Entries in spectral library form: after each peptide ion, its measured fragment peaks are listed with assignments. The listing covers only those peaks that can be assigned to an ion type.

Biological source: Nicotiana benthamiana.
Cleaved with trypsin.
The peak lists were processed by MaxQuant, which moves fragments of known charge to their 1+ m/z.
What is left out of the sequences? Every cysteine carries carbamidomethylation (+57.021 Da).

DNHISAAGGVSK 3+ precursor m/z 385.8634
447.256 (100) <y5>
234.145 (61) <y2>
129.102 (46) <y1-H2O>
518.293 (42) <y6>
367.136 (42) <b3>
101.071 (34) <internal AG-CO>
620.279 (34) <b6-H2O>
390.235 (24) <y4>
549.242 (24) <b5-H2O>
480.220 (22) <b4>
147.113 (21) <y1>
110.072 (20) <immonium H>
567.252 (20) <b5>
638.289 (19) <b6>
216.134 (15) <y2-H2O>
159.077 (15) <internal SA>
333.213 (15) <y3>
130.086 (10) <y1-NH3>
589.331 (10) <y7>
349.125 (8) <b3-H2O>
129.066 (8) <internal AG>
115.087 (7) <internal AA-CO>
131.082 (7) <internal SA-CO>
301.152 (6) <internal GGVS>
115.051 (6) <internal GG>
214.119 (5) <internal GGV>
186.087 (5) <internal AGG>
350.109 (5) <b3-NH3>
143.082 (4) <internal AA>
157.097 (4) <internal GV>
252.109 (4) <internal NH>
251.150 (4) <internal HI>
429.245 (4) <y5-H2O>
187.108 (3) <y4-NH3^2+>
452.225 (3) <a4>
224.132 (3) <y5^2+>
Chance of being right: 99%

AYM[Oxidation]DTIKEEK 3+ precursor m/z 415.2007
136.076 (100) <immonium Y>
207.113 (70) <a2>
129.102 (32) <y1-H2O>
862.452 (31) <y7>
1009.487 (27) <y8>
147.113 (21) <y1>
945.489 (17) <y8-CH4SO>
258.145 (17) <y2-H2O>
533.293 (15) <y4>
276.155 (15) <y2>
747.425 (13) <y6>
1172.551 (13) <y9>
130.086 (12) <y1-NH3>
1108.552 (10) <y9-CH4SO>
387.187 (10) <y3-H2O>
263.070 (10) <internal M[Oxidation]D>
646.377 (9) <y5>
405.198 (8) <y3>
235.108 (6) <b2>
199.071 (4) <internal DT-H2O>
515.283 (3) <y4-H2O>
374.216 (3) <y6^2+>
426.133 (3) <internal YM[Oxidation]D>
311.106 (3) <internal YM[Oxidation]>
102.055 (3) <immonium E>
364.117 (3) <internal M[Oxidation]DT>
346.107 (3) <internal M[Oxidation]DT-H2O>
391.522 (2) <y9^3+>
1154.537 (2) <y9-H2O>
217.082 (2) <internal DT>
Chance of being right: 99%

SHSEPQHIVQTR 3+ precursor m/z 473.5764
110.072 (100) <immonium H>
503.294 (94) <y4>
616.378 (73) <y5>
225.098 (71) <b2>
753.437 (63) <y6>
978.548 (52) <y8>
666.285 (35) <b6>
803.343 (22) <b7>
175.119 (18) <y1>
1194.623 (17) <y10>
441.173 (17) <b4>
197.103 (16) <a2>
226.118 (16) <internal PQ>
404.225 (14) <y3>
1089.582 (10) <y9-H2O>
775.348 (8) <a7>
189.087 (8) <internal SE-CO>
312.131 (7) <b3>
648.274 (7) <b6-H2O>
217.082 (6) <internal SE>
102.055 (6) <immonium E>
207.088 (6) <b2-H2O>
101.071 (5) <immonium Q>
363.177 (5) <internal PQH>
294.119 (5) <b3-H2O>
423.162 (5) <b4-H2O>
1331.681 (4) <y11>
916.427 (4) <b8>
Chance of being right: 99%

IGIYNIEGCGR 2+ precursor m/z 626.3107
968.426 (100) <y8>
578.235 (90) <y5>
805.362 (82) <y7>
691.319 (41) <y6>
136.076 (40) <immonium Y>
449.192 (40) <y4>
1138.532 (30) <y10>
284.197 (23) <b3>
175.119 (17) <y1>
171.113 (16) <b2>
278.113 (13) <internal YN>
544.276 (13) <b5-NH3>
143.118 (11) <a2>
1081.509 (8) <y9>
228.134 (6) <internal NI>
788.337 (6) <y7-NH3>
232.140 (6) <y2>
391.198 (6) <internal IYN>
102.055 (6) <immonium E>
560.224 (5) <y5-H2O>
951.398 (5) <y8-NH3>
200.139 (4) <internal NI-CO>
Chance of being right: 99%

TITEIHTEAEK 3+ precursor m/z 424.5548
187.144 (100) <a2>
231.097 (25) <internal TE>
714.342 (23) <y6>
827.426 (15) <y7>
577.283 (15) <y5>
129.102 (15) <y1-H2O>
1057.516 (14) <y9>
203.103 (13) <internal TE-CO>
147.113 (13) <y1>
215.139 (10) <b2>
110.072 (10) <immonium H>
130.086 (10) <y1-NH3>
809.415 (4) <y7-H2O>
102.055 (4) <immonium E>
481.241 (4) <internal TEIH>
1039.506 (3) <y9-H2O>
347.192 (3) <y3>
258.145 (3) <y2-H2O>
276.156 (2) <y2>
696.332 (2) <y6-H2O>
197.128 (2) <b2-H2O>
476.235 (2) <y4>
251.150 (2) <internal IH>
956.470 (2) <y8>
348.669 (2) <y6-H2O^2+>
344.182 (1) <internal ITE>
326.171 (1) <internal ITE-H2O>
213.087 (1) <internal TE-H2O>
Chance of being right: 99%